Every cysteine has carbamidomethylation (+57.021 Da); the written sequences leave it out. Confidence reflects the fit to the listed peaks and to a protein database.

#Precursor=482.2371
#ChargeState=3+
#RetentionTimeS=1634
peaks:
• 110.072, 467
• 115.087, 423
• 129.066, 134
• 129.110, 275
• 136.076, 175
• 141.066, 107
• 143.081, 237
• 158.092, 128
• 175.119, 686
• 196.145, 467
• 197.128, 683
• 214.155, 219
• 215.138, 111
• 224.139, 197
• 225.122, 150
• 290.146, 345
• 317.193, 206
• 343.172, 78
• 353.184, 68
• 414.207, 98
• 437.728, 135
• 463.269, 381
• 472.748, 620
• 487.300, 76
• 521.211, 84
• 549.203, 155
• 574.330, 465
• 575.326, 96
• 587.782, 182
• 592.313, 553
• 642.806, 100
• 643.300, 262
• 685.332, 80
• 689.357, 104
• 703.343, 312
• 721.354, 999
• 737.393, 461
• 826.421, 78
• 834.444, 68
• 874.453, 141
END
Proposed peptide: AAQGNEHYTGVAAR, 0.99
Formula: C60H93N21O21
Monoisotopic mass: 1443.6855 Da
Error: +2.8 ppm
Backbone bonds with an ion: 7 of 13
Organism: Homo sapiens
Observed mass: 1443.689 Da
Specificity: one end was not made by the enzyme
Fragment matches: 175.119: y1, 317.193: y3, 574.330: y6, 737.393: y7, 874.453: y8, 437.728: y8 2+, 587.782: y11 2+, 143.081: b2, 158.092: y1-NH3, 642.806: y12-H2O 2+, 643.300: y12-NH3 2+, 115.087: a2, 110.072: imm(H), 136.076: imm(Y)

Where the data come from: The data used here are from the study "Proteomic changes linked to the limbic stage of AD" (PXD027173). The sample under study is from Homo sapiens. Recorded for this sample: material: brain tissue, entorhinal cortex; clinical group: Alzheimer's disease (Braak stage III-IV); extract: NAS-d3 chemical acetylation, unenriched peptides (global proteome and acetylome). Digestion was done with trypsin. Instrument: Q Exactive HF, HCD.